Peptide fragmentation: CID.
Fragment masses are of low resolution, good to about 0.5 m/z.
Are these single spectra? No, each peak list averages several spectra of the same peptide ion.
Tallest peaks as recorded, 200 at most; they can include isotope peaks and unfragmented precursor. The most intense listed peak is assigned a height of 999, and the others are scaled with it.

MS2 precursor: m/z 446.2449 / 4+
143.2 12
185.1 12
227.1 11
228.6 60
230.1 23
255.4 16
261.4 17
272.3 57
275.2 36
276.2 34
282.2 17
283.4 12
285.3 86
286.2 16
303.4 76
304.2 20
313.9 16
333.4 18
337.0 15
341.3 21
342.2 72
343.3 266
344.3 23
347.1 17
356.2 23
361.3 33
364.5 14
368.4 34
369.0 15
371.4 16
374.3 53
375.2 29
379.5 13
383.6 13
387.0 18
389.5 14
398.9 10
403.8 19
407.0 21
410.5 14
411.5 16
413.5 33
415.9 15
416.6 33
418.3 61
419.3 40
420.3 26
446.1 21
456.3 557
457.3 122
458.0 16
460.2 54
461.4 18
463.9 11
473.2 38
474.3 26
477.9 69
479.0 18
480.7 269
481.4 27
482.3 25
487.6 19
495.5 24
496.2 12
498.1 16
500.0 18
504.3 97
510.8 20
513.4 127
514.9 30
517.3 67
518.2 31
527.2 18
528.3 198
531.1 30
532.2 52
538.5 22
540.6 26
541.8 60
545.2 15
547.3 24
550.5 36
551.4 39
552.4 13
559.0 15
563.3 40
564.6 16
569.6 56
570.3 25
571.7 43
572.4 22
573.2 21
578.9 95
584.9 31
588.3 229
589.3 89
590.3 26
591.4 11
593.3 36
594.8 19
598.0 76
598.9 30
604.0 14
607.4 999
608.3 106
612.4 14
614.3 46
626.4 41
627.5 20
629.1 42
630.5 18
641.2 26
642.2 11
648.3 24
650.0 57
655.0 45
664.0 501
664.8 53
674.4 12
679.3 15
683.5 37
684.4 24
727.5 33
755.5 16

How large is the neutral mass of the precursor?
Using (m/z − 1.00728) × 4, the mass is 1780.950 Da.

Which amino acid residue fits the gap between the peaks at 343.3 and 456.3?
The residue matching the gap of 113.0 is leucine or isoleucine (L/I), residue mass 113.1.

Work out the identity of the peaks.
272.3  y2
343.3  y3
456.3  y4
285.3  y5(2+)
626.4  y6
683.5  b7
513.4  b11(2+)
578.9  b12(2+)
664.0  b14(2+)
457.3  y4 M+1
627.5  y6 M+1

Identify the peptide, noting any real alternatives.
1) SADKAPLAAEAMGIIAPR (almost certain)

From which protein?
Acetyl-coenzyme A carboxylase carboxyl transferase subunit alpha (accA, P0ABD5), residues 240 to 257.